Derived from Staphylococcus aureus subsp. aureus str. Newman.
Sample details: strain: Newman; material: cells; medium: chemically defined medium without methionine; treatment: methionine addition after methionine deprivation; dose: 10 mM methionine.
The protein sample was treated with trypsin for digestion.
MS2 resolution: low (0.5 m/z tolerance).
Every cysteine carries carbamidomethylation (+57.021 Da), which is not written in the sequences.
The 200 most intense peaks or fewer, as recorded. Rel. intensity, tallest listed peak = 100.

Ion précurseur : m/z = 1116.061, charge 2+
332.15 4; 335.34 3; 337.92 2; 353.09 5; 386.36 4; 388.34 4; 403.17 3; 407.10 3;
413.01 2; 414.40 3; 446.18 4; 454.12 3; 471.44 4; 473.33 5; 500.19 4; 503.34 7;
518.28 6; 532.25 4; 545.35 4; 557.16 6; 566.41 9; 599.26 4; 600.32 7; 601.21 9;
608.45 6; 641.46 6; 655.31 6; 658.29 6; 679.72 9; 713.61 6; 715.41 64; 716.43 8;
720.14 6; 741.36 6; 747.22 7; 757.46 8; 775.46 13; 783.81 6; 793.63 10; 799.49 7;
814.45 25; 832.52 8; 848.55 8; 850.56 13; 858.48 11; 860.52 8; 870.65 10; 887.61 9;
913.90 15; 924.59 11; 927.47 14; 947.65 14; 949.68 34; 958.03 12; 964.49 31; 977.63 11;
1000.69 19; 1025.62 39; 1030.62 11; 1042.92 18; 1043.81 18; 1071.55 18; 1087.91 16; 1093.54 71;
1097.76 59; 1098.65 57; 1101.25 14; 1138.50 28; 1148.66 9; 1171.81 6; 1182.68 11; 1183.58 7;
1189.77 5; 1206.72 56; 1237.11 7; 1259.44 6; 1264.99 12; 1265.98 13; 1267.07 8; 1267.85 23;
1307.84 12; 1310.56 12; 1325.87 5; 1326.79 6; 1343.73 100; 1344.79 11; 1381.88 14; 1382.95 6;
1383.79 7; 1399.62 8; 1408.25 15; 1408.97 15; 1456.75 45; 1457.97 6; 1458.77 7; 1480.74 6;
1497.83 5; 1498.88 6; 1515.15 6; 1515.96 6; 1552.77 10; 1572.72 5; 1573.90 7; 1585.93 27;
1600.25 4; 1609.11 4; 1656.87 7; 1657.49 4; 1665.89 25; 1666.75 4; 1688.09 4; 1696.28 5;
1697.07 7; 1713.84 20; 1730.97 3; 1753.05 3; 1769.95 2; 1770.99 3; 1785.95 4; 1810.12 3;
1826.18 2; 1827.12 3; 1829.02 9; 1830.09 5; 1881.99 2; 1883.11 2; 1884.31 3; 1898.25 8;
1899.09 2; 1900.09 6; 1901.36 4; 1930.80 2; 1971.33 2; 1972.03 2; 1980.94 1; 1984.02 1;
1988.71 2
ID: GFEALGAEIHLENGNIYANAK
Chance of being right: 0.99
Other possibilities: none close
Mods: none; Monoisotopic mass: 2230.1018 Da; Matched intensity: 48%; Bond coverage: 16 of 20; From protein: UDP-N-acetylglucosamine 1-carboxyvinyltransferase 1 (murA1, Q931H5); Organism: Staphylococcus aureus; Order not fixed by the main ion series: F2-E3, G14-N15, N19-K21
Peak assignments:
332.15  y3
386.36  y4-NH3
403.17  y4
500.19  b5-H2O
518.28  b5
566.41  y5
757.46  b8-H2O
775.46  b8
793.63  y7 or y14 2+
832.52  y8-H2O
848.55  y16-H2O 2+
850.56  y8
860.52  a9
870.65  b9-H2O
913.90  y17 2+
947.65  y9-NH3
949.68  y18 2+
964.49  y9
1025.62  b10
1087.91  y20 2+
1093.54  y10
1138.50  b11
1206.72  y11
1267.85  b12
1326.79  y12-NH3
1343.73  y12
1344.79  y12 13C
1381.88  b13
1382.95  b13 13C
1456.75  y13
1552.77  b15
1585.93  y14
1656.87  y15
1665.89  b16
1666.75  b16 13C
1713.84  y16
1827.12  y17
1829.02  b17
1830.09  b17 13C
1881.99  b18-H2O
1898.25  y18
1899.09  y18 13C
1900.09  b18